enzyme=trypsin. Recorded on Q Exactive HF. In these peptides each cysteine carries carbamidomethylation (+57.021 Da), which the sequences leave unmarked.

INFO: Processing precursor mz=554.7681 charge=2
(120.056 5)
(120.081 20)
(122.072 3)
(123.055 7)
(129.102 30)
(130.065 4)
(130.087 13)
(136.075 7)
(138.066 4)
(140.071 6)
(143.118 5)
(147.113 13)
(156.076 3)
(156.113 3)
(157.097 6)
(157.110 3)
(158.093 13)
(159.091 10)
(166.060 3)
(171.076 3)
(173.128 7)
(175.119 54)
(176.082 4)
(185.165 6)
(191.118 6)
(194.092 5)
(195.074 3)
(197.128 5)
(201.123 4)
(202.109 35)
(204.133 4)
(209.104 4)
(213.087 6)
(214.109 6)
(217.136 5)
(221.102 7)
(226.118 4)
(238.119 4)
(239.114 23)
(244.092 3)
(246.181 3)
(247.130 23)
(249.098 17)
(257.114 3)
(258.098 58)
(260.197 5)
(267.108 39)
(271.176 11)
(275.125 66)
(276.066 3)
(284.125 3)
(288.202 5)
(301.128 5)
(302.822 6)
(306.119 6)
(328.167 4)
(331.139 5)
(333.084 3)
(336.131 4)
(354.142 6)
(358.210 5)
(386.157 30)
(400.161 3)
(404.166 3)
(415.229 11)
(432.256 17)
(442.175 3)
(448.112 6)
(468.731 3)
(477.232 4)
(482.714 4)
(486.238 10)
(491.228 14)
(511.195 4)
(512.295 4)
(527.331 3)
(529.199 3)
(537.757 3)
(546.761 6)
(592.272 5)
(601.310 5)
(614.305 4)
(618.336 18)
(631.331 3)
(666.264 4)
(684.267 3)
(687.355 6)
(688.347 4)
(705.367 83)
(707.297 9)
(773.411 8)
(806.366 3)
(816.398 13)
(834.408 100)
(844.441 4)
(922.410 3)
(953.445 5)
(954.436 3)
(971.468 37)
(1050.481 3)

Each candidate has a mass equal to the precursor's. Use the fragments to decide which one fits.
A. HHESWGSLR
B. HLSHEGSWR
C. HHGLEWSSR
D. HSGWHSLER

A; HHESWGSLR. Series b and y, matched ions: 10 for A, 3 for B, 5 for C and 3 for D.

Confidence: very high, 99%
Matched peaks: 175.119 y1+ +R | 288.202 y2+ +L | 432.256 y4+ +GS | 618.336 y5+ +W | 705.367 y6+ +S | 834.408 y7+ +E | 971.468 y8+ +H | 486.238 y8++ | 275.125 b2+ +HH | 404.166 b3+ +E | 157.110 y1-H2O+ | 158.093 y1-NH3+ | 271.176 y2-NH3+ | 358.210 y3-NH3+ | 415.229 y4-NH3+ | 601.310 y5-NH3+ | 687.355 y6-H2O+ | 688.347 y6-NH3+ | 816.398 y7-H2O+ | 954.436 y8-NH3+ | 477.232 y8-H2O++ | 257.114 b2-H2O+ | 386.157 b3-H2O+ | 247.130 a2+ | 173.128 SL-CO internal | 201.123 SL internal | 239.114 HE-CO internal | 249.098 HE-H2O internal | 267.108 HE internal | 331.139 SWG internal | 336.131 HES-H2O internal | 354.142 HES internal | 159.091 immonium W